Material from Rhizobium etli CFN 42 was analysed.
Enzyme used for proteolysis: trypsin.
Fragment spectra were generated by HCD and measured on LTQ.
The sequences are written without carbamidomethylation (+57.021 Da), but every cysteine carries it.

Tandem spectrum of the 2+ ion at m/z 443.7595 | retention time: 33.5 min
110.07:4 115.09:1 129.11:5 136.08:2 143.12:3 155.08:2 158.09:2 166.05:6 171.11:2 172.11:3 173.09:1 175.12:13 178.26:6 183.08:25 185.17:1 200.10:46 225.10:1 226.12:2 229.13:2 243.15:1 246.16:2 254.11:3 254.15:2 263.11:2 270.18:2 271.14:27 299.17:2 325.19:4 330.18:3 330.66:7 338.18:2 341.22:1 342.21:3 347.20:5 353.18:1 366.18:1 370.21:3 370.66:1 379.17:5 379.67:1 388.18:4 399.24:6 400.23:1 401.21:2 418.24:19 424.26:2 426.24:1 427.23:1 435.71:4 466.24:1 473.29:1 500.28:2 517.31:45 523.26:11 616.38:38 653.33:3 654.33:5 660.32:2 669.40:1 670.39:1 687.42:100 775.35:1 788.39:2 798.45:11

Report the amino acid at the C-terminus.
Arginine, symbol R.

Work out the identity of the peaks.
175.12 -> y1 +R; 246.16 -> y2 +A; 347.20 -> y3 +T; 418.24 -> y4 +A; 517.31 -> y5 +V; 616.38 -> y6 +V; 687.42 -> y7 +A; 200.10 -> b2 +AQ; 271.14 -> b3 +A; 370.21 -> b4 +V; 158.09 -> y1-17; 229.13 -> y2-17; 330.18 -> y3-17; 400.23 -> y4-18; 401.21 -> y4-17; 500.28 -> y5-17; 669.40 -> y7-18; 670.39 -> y7-17; 798.45 -> y8-17; 399.24 -> y8-18^2; 183.08 -> b2-17; 254.11 -> b3-17; 353.18 -> b4-17; 172.11 -> a2; 342.21 -> a4; 143.12 -> int AV-28; 155.08 -> int AT-18; 171.11 -> int AV; 173.09 -> int AT; 270.18 -> int AVV; 299.17 -> int QAV; 341.22 -> int AVVA

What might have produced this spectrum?
AQAVVATAR
Estimated confidence: 99%
Alternatives: none

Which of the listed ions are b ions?
b2, b3 and b4.

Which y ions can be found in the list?
y1, y2, y3, y4, y5, y6 and y7.

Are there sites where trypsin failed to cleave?
Missed cleavages: none.

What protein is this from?
Methyl-accepting chemotaxis protein (mcpB, Q2JYZ7), residues 508 to 516.